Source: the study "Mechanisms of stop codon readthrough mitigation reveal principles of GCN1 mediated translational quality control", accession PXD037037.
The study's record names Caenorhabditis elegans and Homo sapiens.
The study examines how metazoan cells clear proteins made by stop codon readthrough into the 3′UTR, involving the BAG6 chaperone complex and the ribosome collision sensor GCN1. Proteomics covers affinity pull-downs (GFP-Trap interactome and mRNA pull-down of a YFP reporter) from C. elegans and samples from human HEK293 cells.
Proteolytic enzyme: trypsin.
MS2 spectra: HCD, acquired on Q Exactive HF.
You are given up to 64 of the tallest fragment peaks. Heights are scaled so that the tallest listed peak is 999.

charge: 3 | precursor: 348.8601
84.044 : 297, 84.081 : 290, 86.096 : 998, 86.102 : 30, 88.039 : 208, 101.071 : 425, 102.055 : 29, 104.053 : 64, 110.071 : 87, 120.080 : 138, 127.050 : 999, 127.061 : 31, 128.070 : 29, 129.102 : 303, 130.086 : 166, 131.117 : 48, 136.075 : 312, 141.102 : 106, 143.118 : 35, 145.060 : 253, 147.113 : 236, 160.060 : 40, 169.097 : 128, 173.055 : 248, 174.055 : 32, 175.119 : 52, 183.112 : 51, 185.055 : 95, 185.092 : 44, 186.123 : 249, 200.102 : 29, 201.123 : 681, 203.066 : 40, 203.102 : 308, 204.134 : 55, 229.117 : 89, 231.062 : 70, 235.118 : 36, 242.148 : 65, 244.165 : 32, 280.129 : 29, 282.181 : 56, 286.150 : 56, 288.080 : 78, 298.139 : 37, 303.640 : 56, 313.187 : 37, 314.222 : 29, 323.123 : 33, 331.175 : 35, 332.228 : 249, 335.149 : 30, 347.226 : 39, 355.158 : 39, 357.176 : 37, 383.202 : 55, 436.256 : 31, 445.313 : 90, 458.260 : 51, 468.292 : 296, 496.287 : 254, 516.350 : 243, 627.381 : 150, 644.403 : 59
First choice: GDDLQAIK(cam)K, probability 75%
Peak assignments: y1+ = 147.113, y2+ = 332.228, y3+ = 445.313, y4+ = 516.350, y5+ = 644.403, b2+ = 173.055, b3+ = 288.080, y1-H2O+ = 129.102, y1-NH3+ = 130.086, y5-NH3+ = 627.381, a2+ = 145.060, int(LQA) = 313.187, int(DLQ) = 357.176, immonium Q-NH3 = 84.044, immonium K-NH3 = 84.081, immonium L/I = 86.096, immonium D = 88.039, immonium Q = 101.071